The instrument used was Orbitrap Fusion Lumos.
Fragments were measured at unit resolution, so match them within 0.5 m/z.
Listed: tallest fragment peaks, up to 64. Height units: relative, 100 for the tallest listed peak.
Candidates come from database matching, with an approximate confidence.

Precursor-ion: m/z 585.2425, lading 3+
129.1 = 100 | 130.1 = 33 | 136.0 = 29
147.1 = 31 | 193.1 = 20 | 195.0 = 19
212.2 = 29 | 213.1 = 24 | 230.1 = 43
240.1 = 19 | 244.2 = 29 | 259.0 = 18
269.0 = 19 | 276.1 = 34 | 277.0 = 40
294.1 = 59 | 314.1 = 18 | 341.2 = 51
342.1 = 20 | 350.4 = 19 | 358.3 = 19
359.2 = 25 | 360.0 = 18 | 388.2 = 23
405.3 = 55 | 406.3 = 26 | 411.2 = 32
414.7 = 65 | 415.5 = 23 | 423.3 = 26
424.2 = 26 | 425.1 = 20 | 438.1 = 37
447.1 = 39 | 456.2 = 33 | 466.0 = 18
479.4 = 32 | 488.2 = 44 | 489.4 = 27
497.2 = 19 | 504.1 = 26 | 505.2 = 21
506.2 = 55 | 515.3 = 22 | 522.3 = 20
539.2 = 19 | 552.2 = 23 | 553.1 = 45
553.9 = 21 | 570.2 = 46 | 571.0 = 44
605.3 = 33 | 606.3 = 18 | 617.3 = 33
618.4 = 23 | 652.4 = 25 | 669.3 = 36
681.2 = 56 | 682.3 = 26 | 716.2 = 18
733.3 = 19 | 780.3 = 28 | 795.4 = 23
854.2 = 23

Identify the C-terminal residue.
K, lysine.

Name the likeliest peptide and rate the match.
1. KM(+15.99)EM(+15.99)EM(+15.99)EQVFEM(+15.99)K - confident, 99%

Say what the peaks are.
129.1 -> y_1-H2O, 414.7 -> b_6++, 294.1 -> y_2, 681.2 -> b_5, 405.3 -> b_3, 341.2 -> b_5++, 570.2 -> y_4, 669.3 -> y_5, 276.1 -> b_2, 479.4 -> b_7++, 147.1 -> y_1, 212.2 -> y_3++, 780.3 -> y_6-NH3, 423.3 -> y_3, 682.3 -> b_5 M+1, 795.4 -> b_12-H2O++, 552.2 -> b_4

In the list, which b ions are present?
b2, b3, b4, b5, b6 and b7.